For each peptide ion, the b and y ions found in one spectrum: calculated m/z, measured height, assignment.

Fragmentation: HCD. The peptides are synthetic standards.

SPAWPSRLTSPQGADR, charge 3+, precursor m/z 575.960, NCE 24
(175.12; 2)(y1) (185.09; 6)(b2) (256.13; 13)(b3) (322.16; 5)(y6^2) (365.68; 1)(y7^2) (418.20; 1)(y4)
(442.21; 14)(b4) (498.77; 2)(b9^2) (539.26; 1)(b5) (542.28; 2)(b10^2) (546.26; 1)(y5) (594.31; 2)(y11^2)
(642.84; 100)(y12^2) (730.35; 2)(y7) (735.88; 24)(y13^2) (771.39; 21)(y14^2) (831.40; 1)(y8) (1083.56; 2)(b10)

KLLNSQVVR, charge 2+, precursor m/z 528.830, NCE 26
(175.12; 32)(y1) (242.19; 17)(b2) (274.19; 5)(y2) (355.27; 13)(b3) (373.26; 3)(y3) (464.78; 3)(y8^2)
(501.31; 5)(y4) (588.35; 22)(y5) (702.39; 47)(y6) (783.47; 3)(b7) (815.47; 100)(y7) (882.54; 4)(b8)
(928.56; 66)(y8)

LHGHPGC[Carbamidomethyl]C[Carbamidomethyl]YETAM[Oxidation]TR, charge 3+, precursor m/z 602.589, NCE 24
(251.15; 34)(b2) (380.17; 6)(b7^2) (423.20; 5)(y3) (445.23; 55)(b4) (460.19; 30)(b8^2) (494.24; 15)(y4)
(541.72; 25)(b9^2) (595.29; 41)(y5) (604.23; 10)(y9^2) (606.24; 48)(b10^2) (656.76; 10)(b11^2) (681.27; 100)(y11^2)
(724.33; 45)(y6) (778.31; 59)(y13^2) (846.84; 8)(y14^2) (887.39; 19)(y7) (919.37; 6)(b8) (1047.42; 13)(y8)

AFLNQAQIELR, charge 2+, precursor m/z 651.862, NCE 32
(175.12; 17)(y1) (219.11; 83)(b2) (288.20; 30)(y2) (332.20; 15)(b3) (417.25; 26)(y3) (429.25; 2)(y7^2)
(446.24; 6)(b4) (486.27; 5)(y8^2) (530.33; 29)(y4) (542.81; 4)(y9^2) (574.30; 7)(b5) (616.34; 1)(y10^2)
(645.34; 3)(b6) (658.39; 50)(y5) (729.43; 98)(y6) (773.39; 1)(b7) (857.48; 57)(y7) (886.48; 1)(b8)
(971.53; 100)(y8) (1084.61; 39)(y9)

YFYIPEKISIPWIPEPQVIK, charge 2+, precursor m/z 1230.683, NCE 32
(147.11; 2)(y1) (260.20; 5)(y2) (311.14; 79)(b2) (359.27; 6)(y3) (474.20; 81)(b3) (487.32; 1)(y4)
(584.38; 61)(y5) (587.29; 8)(b4) (684.34; 1)(b5) (713.42; 2)(y6) (769.41; 1)(b12^2) (810.47; 100)(y7)
(813.38; 1)(b6) (824.50; 2)(y14^2) (923.56; 11)(y8) (937.54; 13)(y16^2) (941.48; 3)(b7) (994.08; 2)(y17^2)
(1054.56; 14)(b8) (1075.62; 1)(y18^2) (1109.64; 3)(y9) (1141.59; 9)(b9) (1206.69; 85)(y10) (1254.68; 15)(b10)
(1319.77; 5)(y11) (1406.80; 14)(y12) (1519.89; 6)(y13) (1537.81; 1)(b12) (1647.98; 1)(y14) (1650.89; 5)(b13)
(1874.08; 9)(y16)

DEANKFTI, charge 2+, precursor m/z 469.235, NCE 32
(132.10; 80)(y1) (233.15; 36)(y2) (245.08; 100)(b2) (316.11; 9)(b3) (380.22; 3)(y3) (403.69; 4)(b7^2)
(430.16; 8)(b4) (508.31; 19)(y4) (558.25; 8)(b5) (622.36; 15)(y5) (693.39; 40)(y6) (705.32; 25)(b6)
(806.37; 17)(b7) (822.44; 5)(y7)

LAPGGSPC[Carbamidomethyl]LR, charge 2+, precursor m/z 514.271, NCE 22
(175.12; 1)(y1) (185.13; 2)(b2) (282.18; 1)(b3) (339.20; 1)(b4) (422.21; 100)(y8^2) (457.73; 2)(y9^2)
(483.26; 1)(b6) (545.29; 1)(y4) (632.32; 1)(y5) (689.34; 1)(y6) (746.36; 2)(y7) (843.41; 4)(y8)
(914.45; 1)(y9)

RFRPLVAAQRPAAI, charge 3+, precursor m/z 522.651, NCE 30
(132.10; 100)(y1) (203.14; 66)(y2) (230.64; 78)(b3^2) (335.71; 25)(b5^2) (371.23; 47)(y4) (385.25; 33)(b6^2)
(420.76; 33)(b7^2) (456.28; 44)(b8^2) (460.28; 18)(b3) (520.31; 33)(b9^2) (527.33; 18)(y5) (598.36; 28)(b10^2)
(631.89; 17)(y12^2) (655.39; 40)(y6) (705.42; 40)(y13^2) (717.93; 25)(b13^2) (726.43; 88)(y7) (797.46; 93)(y8)
(896.53; 25)(y9) (1106.67; 26)(y11)

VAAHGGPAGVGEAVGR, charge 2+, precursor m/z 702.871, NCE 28
(171.11; 6)(b2) (175.12; 3)(y1) (232.14; 7)(y2) (242.15; 2)(b3) (331.21; 2)(y3) (379.21; 31)(b4)
(402.25; 8)(y4) (436.23; 21)(b5) (456.75; 1)(y10^2) (485.26; 1)(y11^2) (493.25; 19)(b6) (502.25; 1)(b12^2)
(513.77; 1)(y12^2) (531.29; 1)(y5) (537.77; 1)(b13^2) (582.30; 100)(y13^2) (588.31; 13)(y6) (590.30; 1)(b7)
(617.82; 43)(y14^2) (653.34; 21)(y15^2) (661.34; 5)(b8) (687.38; 4)(y7) (718.36; 4)(b9) (744.40; 11)(y8)
(815.44; 2)(y9) (817.43; 6)(b10) (874.45; 1)(b11) (912.49; 27)(y10) (969.51; 31)(y11) (1003.50; 4)(b12)
(1026.53; 79)(y12) (1074.53; 2)(b13) (1163.59; 4)(y13) (1173.60; 3)(b14) (1230.62; 1)(b15) (1234.63; 2)(y14)

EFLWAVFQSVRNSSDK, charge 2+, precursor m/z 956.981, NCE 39
(147.11; 6)(y1) (262.14; 5)(y2) (277.12; 100)(b2) (349.17; 4)(y3) (390.20; 23)(b3) (436.20; 4)(y4)
(550.25; 7)(y5) (576.28; 7)(b4) (584.29; 4)(y10^2) (647.32; 12)(b5) (669.34; 3)(y12^2) (706.35; 6)(y6)
(805.42; 4)(y7) (892.45; 20)(y8) (892.46; 20)(y15^2) (1020.51; 19)(y9) (1167.58; 47)(y10) (1266.64; 29)(y11)
(1337.68; 37)(y12) (1523.76; 13)(y13) (1636.84; 3)(y14)

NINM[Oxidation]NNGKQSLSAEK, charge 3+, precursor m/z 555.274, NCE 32
(147.11; 26)(y1) (228.13; 19)(b2) (276.16; 12)(y2) (342.18; 3)(b3) (347.19; 12)(y3) (434.22; 29)(y4)
(445.75; 1)(y8^2) (474.26; 7)(y9^2) (489.21; 2)(b4) (515.74; 1)(b9^2) (531.28; 4)(y10^2) (588.30; 19)(y11^2)
(634.34; 24)(y6) (661.82; 22)(y12^2) (694.83; 2)(b13^2) (718.84; 100)(y13^2) (759.35; 3)(b14^2) (762.40; 20)(y7)
(775.39; 5)(y14^2) (890.49; 2)(y8) (947.52; 8)(y9) (1061.56; 5)(y10) (1175.60; 7)(y11)

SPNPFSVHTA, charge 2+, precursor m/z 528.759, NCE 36
(185.09; 75)(b2) (191.10; 42)(y2) (299.14; 11)(b3) (328.16; 100)(y3) (379.70; 43)(y7^2) (427.23; 13)(y4)
(433.71; 10)(b8^2) (514.26; 36)(y5) (543.26; 11)(b5) (661.33; 15)(y6) (758.38; 91)(y7) (872.43; 14)(y8)

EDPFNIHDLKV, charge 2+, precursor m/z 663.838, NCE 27
(118.09; 1)(y1) (245.08; 7)(b2) (246.18; 10)(y2) (342.13; 2)(b3) (359.27; 11)(y3) (419.74; 1)(y7^2)
(474.29; 6)(y4) (489.20; 1)(b4) (493.28; 2)(y8^2) (541.80; 100)(y9^2) (599.32; 6)(y10^2) (603.24; 2)(b5)
(605.30; 5)(b10^2) (611.35; 13)(y5) (716.33; 3)(b6) (724.44; 3)(y6) (838.48; 13)(y7) (853.38; 2)(b7)
(968.41; 5)(b8) (985.55; 7)(y8) (1081.49; 5)(b9) (1082.60; 14)(y9)